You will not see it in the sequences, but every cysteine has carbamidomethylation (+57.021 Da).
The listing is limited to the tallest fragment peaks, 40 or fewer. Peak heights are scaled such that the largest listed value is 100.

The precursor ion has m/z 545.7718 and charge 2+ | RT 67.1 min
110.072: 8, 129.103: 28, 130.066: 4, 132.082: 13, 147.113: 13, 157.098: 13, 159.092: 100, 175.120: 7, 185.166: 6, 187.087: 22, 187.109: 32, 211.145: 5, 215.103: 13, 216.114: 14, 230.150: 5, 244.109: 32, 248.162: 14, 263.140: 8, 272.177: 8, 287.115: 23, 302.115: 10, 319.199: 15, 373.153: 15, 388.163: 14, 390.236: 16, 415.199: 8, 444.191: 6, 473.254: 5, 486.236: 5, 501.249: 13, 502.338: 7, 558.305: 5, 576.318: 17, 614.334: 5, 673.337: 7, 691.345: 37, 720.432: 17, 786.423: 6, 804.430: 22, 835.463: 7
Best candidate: [Carbamyl]-GWIDWAATK
Assignment confidence: 99%
Modified residues: carbamylation on the N-terminus
Molecular formula: C51H71N13O14
Error: +4.3 ppm
Intensity explained: 64%
Bond coverage: 7 of 8
Organism: Homo sapiens
Order taken from the database: G1-W2
Matched peaks: y1-H2O at 129.10 | y1 at 147.11 | W immonium at 159.09 | y4-NH3++ at 187.11 | y2-H2O at 230.15 | y2 at 248.16 | b2 at 287.12 | int. DW at 302.12 | y3 at 319.20 | int. DWA at 373.15 | y4 at 390.24 | int. WID at 415.20 | int. DWAA at 444.19 | int. IDWA at 486.24 | y5-H2O at 558.31 | y5 at 576.32 | y6-H2O at 673.34 | y6 at 691.35 | y7-H2O at 786.42 | y7 at 804.43

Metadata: The biological source of the sample is Homo sapiens. Protease for the digest: trypsin. The fragments were produced by HCD.